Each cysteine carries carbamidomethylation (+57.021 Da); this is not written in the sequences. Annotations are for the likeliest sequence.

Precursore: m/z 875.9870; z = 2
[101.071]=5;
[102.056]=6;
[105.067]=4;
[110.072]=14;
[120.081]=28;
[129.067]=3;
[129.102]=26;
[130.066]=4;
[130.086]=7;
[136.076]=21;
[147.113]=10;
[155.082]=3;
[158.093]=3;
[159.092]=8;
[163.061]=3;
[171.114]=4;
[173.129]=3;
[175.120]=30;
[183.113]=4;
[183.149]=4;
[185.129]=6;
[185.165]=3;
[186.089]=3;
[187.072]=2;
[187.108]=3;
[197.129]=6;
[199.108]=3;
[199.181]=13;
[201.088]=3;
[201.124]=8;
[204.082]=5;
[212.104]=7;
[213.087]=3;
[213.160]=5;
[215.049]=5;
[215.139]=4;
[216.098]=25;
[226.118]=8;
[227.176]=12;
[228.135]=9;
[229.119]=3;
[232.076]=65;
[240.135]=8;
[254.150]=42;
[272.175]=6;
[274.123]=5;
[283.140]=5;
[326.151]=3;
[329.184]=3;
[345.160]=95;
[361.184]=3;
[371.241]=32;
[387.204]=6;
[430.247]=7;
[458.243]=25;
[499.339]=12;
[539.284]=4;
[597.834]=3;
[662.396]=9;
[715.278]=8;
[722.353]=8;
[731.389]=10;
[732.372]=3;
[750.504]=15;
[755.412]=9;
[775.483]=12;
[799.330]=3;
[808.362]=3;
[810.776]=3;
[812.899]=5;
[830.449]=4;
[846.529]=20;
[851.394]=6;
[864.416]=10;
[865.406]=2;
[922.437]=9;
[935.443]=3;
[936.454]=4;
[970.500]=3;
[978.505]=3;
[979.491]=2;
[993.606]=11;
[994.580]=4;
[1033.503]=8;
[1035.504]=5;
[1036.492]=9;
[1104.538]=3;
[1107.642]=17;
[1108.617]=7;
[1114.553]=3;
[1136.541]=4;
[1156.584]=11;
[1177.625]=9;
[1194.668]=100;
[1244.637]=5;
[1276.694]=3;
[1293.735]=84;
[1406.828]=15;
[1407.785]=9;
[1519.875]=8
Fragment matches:
175.120  y1 +R
371.241  y3 +PV
499.339  y4 +K
662.396  y5 +Y
775.483  y6 +L
846.529  y7 +A
993.606  y8 +F
1107.642  y9 +N
1194.668  y10 +S
597.834  y10^2
1293.735  y11 +V
1406.828  y12 +I
1519.875  y13 +L
232.076  b2 +AC
345.160  b3 +L
458.243  b4 +I
158.093  y1-NH3
1177.625  y10-NH3
1276.694  y11-NH3
204.082  a2
430.247  a4
185.129  int(AL)
185.165  int(IV-CO)
187.108  int(VS)
197.129  int(PV)
199.181  int(LI-CO)
213.160  int(IV)
227.176  int(LI)
274.123  int(CL)
120.081  imm F
136.076  imm Y
Proposed peptides:
* ACLIVSNFALYKPVR [99%]
PTMs: only the fixed ones; Monoisotopic mass: 1749.9600 Da; Precursor error: -0.3 ppm; Explained intensity: 60%; Source protein: U-box domain-containing protein (Tb03.25B21.20, Q57XK6); Residues: 77-91; Observed mass: 1749.959 Da

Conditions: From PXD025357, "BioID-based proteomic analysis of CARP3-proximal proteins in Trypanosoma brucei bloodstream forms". Organism(s): Trypanosoma brucei. Conditions of this sample: material: cells; time: bloodstream form. Enzyme used for proteolysis: trypsin. Mass spectrometer used: Q Exactive. These are deconvoluted peaks, so an ion of higher charge, the precursor included, can appear at its 1+ m/z.